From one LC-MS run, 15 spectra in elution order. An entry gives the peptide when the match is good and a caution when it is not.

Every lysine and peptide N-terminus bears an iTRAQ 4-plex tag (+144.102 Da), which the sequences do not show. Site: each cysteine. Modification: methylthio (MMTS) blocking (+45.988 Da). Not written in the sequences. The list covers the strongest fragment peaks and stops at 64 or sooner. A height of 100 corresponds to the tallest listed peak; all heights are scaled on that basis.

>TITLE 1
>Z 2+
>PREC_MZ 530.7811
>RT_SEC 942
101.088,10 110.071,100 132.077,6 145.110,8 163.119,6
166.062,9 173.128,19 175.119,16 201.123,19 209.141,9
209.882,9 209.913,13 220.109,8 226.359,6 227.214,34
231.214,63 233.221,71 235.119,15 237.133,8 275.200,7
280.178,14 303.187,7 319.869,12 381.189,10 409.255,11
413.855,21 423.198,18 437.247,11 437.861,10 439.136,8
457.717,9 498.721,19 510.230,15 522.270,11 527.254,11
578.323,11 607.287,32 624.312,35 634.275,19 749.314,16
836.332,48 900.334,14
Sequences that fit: unassigned
Precursor neutral mass: 1059.548 Da

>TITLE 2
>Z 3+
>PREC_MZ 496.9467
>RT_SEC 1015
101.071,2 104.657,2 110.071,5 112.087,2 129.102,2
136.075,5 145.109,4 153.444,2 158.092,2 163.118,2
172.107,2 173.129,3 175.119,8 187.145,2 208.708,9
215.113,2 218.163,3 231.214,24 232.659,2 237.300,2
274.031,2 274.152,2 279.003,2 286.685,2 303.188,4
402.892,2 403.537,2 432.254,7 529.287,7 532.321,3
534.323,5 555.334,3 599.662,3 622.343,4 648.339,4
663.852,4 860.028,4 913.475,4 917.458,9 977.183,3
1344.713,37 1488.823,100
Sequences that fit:
- TLGRPATTDTVGR | very likely, 85%
Cleavages seen: 5 of 12
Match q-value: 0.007
Precursor neutral mass: 1487.818 Da
Fragment ions: y1 (175.119), y4 (432.254), y6 (648.339), y9 (917.458), y12^2+ (622.343), b4^2+ (286.685), b9^2+ (529.287), y1-17 (158.092), y2-17 (215.113), b4-17 (555.334), a1 (218.163), precursor (1488.823), imm(R-17) (112.087), intact tag (145.109)

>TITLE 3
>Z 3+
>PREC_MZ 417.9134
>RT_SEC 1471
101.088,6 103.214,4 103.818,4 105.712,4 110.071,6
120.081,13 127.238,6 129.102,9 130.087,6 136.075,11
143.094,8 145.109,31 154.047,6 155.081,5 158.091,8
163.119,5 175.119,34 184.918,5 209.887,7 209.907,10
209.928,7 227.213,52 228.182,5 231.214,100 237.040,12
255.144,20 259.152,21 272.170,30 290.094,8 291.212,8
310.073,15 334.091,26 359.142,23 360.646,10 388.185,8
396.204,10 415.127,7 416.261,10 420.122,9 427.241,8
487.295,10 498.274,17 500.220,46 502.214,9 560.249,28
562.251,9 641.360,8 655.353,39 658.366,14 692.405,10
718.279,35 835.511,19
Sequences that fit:
- NPAALGPAVAAR | very likely, 85%
Cleavages seen: 6 of 11
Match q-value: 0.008
Precursor neutral mass: 1250.718 Da
Fragment ions: y1 (175.119), y4 (416.261), y5 (487.295), b1 (259.152), b3 (427.241), b4 (498.274), y1-17 (158.091), intact tag (145.109)

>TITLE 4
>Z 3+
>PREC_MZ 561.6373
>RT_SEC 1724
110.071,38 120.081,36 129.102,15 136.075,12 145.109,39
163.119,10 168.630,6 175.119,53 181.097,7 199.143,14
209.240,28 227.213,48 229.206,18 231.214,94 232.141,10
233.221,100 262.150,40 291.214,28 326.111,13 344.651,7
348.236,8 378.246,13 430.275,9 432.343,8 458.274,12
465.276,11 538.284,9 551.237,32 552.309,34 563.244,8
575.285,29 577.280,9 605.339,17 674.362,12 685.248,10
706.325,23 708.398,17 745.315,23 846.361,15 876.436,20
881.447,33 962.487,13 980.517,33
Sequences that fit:
- NSGTAMLGVGVSSSK | very likely, 95%
Cleavages seen: 8 of 14
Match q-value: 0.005
Precursor neutral mass: 1681.890 Da
Fragment ions: y1 (291.214), y2 (378.246), y3 (465.276), y4 (552.309), y6 (708.398), b5 (575.285), b6 (706.325), b8 (876.436), intact tag (145.109)

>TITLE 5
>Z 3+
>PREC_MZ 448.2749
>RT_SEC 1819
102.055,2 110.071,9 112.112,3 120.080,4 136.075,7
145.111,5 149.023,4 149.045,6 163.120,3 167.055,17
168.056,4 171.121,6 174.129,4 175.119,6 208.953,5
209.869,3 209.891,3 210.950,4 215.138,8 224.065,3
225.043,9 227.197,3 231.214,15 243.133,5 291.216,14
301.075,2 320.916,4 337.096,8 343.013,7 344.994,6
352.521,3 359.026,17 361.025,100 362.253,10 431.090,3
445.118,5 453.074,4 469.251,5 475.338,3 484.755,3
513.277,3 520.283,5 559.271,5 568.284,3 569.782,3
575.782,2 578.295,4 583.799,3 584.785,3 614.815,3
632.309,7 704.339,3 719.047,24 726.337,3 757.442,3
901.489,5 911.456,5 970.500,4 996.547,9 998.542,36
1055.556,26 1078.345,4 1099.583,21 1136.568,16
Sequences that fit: not identified
Precursor neutral mass: 1341.803 Da

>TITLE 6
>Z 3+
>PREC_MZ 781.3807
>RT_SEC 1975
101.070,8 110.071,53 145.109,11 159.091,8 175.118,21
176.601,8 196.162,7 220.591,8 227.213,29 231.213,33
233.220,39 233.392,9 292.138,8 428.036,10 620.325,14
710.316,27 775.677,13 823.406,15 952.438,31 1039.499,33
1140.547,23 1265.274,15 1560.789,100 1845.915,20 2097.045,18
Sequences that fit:
- YSNSNIEIHTFNQSQYPR | very likely, 90%
Cleavages seen: 6 of 17
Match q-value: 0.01
Precursor neutral mass: 2341.120 Da
Fragment ions: y1 (175.118), y8 (1039.499), y9 (1140.547), b5 (710.316), b6 (823.406), b7 (952.438), imm(Q) (101.070), imm(H) (110.071), intact tag (145.109)

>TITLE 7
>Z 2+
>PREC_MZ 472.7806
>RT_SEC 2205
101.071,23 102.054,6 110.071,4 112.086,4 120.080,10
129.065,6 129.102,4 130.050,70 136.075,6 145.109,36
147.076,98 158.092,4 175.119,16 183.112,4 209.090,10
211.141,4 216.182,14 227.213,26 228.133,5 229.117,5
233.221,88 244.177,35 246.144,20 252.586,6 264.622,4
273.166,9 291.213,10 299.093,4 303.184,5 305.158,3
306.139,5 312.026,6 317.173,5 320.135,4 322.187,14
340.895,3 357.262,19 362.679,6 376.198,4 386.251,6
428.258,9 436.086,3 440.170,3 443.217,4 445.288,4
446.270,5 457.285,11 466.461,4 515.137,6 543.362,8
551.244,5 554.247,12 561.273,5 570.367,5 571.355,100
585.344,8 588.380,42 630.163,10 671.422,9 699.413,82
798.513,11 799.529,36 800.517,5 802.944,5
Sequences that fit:
- VIDVQVQ | toss-up, 45%
Precursor neutral mass: 943.547 Da
Fragment ions: y1 (147.076), y2 (246.144), b1 (244.177), b2 (357.262), b4 (571.355), b5 (699.413), y1-18 (129.065), y1-17 (130.050), y2-18 (228.133), y2-17 (229.117), a1 (216.182), a4 (543.362), a5 (671.422), imm(Q) (101.071), intact tag (145.109)

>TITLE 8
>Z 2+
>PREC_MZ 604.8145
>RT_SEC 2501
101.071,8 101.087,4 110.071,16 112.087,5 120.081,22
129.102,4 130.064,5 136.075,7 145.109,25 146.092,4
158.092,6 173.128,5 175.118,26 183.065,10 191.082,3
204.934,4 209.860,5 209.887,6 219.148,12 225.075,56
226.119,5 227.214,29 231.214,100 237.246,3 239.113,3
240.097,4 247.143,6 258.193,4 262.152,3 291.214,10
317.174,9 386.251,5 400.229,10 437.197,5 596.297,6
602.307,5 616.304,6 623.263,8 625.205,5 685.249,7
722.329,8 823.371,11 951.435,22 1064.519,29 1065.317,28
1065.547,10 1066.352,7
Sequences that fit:
- LQTVGECLR | very likely, 90%
Cleavages seen: 6 of 8
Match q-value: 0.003
Precursor neutral mass: 1207.614 Da
Fragment ions: y1 (175.118), y3 (437.197), y5 (623.263), y6 (722.329), y7 (823.371), y8 (951.435), b1 (258.193), b2 (386.251), y1-17 (158.092), precursor-17^2+ (596.297), imm(Q) (101.071), imm(R-17) (112.087), intact tag (145.109)

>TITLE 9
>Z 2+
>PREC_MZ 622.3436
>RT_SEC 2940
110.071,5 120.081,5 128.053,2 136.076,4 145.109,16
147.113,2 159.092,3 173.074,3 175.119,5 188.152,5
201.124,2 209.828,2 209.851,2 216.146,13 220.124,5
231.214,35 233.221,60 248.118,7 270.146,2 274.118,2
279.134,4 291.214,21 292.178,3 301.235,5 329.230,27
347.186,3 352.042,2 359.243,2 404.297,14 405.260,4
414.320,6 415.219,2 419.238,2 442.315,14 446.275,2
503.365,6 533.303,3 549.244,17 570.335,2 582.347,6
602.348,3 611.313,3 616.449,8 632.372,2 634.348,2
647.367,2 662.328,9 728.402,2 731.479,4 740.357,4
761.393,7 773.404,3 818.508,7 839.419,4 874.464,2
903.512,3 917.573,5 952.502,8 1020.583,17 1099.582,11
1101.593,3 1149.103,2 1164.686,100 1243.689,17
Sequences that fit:
- FLVETFTSR | likely, 75%
Precursor neutral mass: 1242.673 Da
Fragment ions: y1 (175.119), y5 (611.313), y6 (740.357), y7 (839.419), y8 (952.502), b1 (292.178), b2 (405.260), imm(F) (120.081), intact tag (145.109)

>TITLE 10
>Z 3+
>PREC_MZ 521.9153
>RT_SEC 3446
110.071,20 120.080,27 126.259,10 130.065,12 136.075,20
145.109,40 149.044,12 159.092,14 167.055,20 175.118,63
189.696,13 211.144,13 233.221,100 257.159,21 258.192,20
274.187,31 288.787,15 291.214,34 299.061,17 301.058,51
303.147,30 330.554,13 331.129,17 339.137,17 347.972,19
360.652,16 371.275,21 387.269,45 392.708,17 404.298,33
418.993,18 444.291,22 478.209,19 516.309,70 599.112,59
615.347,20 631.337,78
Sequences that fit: unidentified
Precursor neutral mass: 1562.724 Da

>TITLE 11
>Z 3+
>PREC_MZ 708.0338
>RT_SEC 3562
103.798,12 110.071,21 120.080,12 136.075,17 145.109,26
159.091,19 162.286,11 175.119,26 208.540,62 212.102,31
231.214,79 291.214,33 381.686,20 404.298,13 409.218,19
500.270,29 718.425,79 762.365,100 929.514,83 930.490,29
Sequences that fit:
- HAFFDLSSGSPNPLVAYR | very likely, 90%
Cleavages seen: 6 of 17
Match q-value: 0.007
Precursor neutral mass: 2121.080 Da
Fragment ions: y1 (175.119), y3 (409.218), y6 (718.425), y8 (929.514), b3 (500.270), b5 (762.365), b5^2+ (381.686), int. PN (212.102), imm(H) (110.071), imm(F) (120.080), imm(Y) (136.075), intact tag (145.109)

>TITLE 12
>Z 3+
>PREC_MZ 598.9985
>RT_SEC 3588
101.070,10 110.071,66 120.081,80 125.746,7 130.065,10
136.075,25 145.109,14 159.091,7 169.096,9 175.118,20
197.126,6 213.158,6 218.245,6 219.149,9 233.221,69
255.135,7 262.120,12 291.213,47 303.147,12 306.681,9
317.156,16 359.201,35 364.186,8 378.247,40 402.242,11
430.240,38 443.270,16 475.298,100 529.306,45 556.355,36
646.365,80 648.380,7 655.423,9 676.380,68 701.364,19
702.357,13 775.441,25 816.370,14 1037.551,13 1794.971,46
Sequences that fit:
- GDLVFVFNFHPSK | near certain, 99%
Cleavages seen: 9 of 12
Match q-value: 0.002
Precursor neutral mass: 1793.974 Da
Fragment ions: y1 (291.213), y2 (378.247), y3 (475.298), y4^2+ (306.681), b2 (317.156), b3 (430.240), b4 (529.306), b5 (676.380), b6 (775.441), a3 (402.242), a5 (648.380), precursor (1794.971), int. LV (213.158), int. FN (262.120), imm(H) (110.071), imm(F) (120.081), intact tag (145.109)

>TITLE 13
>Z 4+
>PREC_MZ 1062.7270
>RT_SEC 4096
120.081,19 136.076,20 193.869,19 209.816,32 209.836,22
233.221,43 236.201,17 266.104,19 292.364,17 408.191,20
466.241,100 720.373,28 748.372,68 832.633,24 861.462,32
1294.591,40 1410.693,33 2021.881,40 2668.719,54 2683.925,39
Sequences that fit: no reliable match
Precursor neutral mass: 4246.879 Da

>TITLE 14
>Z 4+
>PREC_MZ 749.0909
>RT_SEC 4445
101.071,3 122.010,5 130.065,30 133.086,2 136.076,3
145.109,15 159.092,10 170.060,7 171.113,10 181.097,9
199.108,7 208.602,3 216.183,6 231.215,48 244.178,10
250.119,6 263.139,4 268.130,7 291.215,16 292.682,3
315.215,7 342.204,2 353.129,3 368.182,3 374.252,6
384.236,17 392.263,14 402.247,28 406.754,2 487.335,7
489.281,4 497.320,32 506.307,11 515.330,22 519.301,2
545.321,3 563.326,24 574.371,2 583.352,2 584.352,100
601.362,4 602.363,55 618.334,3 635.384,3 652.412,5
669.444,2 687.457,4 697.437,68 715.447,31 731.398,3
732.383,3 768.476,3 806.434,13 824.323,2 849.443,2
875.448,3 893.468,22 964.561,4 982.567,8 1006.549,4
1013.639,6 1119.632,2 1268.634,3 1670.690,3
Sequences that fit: unidentified
Precursor neutral mass: 2992.334 Da

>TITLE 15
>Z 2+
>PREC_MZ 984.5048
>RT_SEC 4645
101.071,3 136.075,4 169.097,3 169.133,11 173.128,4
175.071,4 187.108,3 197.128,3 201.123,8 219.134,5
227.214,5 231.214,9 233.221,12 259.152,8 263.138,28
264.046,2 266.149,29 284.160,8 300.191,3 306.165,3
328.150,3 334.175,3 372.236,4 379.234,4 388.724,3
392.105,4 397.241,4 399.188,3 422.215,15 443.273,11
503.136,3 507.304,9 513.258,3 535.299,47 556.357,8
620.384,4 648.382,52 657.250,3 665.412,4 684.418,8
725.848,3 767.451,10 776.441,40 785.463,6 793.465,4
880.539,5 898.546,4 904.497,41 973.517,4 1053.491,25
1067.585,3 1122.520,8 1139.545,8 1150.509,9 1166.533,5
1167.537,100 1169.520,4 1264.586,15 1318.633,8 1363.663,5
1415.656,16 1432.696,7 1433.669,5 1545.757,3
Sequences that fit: unknown
Precursor neutral mass: 1966.995 Da

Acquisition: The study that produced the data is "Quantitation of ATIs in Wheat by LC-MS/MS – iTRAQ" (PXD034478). Species listed for the study: Triticum aestivum and Triticum turgidum subsp. durum. Amylase/trypsin inhibitors (ATIs) were silenced in common wheat (Bobwhite, by RNAi) and durum wheat (Svevo, by CRISPR-Cas9 editing), and controls and silenced lines were compared by several LC-MS/MS quantitation approaches. In this iTRAQ dataset each durum or common wheat repetition combined the control cultivar (two channels) and one silenced line (two channels) in a 4-plex, fractionated into 12 high-pH fractions. Conditions of this sample: material: wholemeal flour (grain); extract: total extractable protein (50% 1-propanol, Tris-HCl, DTT), tryptic peptides; itraq mix: control cultivar (114, 116) and ATI-silenced line (115, 117). Protein cleavage by trypsin. For these measurements the instrument was Q Exactive HF.